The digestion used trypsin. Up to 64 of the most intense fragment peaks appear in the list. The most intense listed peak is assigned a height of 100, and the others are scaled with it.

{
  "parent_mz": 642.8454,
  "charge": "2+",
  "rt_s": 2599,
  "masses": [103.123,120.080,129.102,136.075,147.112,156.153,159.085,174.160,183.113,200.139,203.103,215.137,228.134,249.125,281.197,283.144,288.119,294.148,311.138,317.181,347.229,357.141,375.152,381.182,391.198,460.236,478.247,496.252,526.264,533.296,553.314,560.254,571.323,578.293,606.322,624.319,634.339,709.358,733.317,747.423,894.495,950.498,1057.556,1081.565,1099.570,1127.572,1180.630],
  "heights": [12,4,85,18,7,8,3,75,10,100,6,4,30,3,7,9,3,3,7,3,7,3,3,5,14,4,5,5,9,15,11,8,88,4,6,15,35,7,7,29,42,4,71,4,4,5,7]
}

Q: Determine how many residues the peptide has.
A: Peptide length = 11 residues.

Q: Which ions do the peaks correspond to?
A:
ion	m/z
y1	147.11
y3	347.23
y5	533.30
y6	634.34
y7	747.42
y8	894.50
y9	1057.56
b2	228.13
b3	391.20
y1-H2O	129.10
a2	200.14
internal-IT	215.14
internal-YF-CO	283.14
internal-TGE	288.12
internal-YF	311.14
internal-TGES	375.15
immonium F	120.08
immonium Y	136.08

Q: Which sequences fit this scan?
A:
#1 NIYFITGESIK	0.99
Likely also present: TM(+15.99)QNLEIELQSQLSM(+15.99)K, charge 3, m/z 642.32; its peaks: y2 294.15, y3 381.18, y6 709.36, b6 733.32, y8 950.50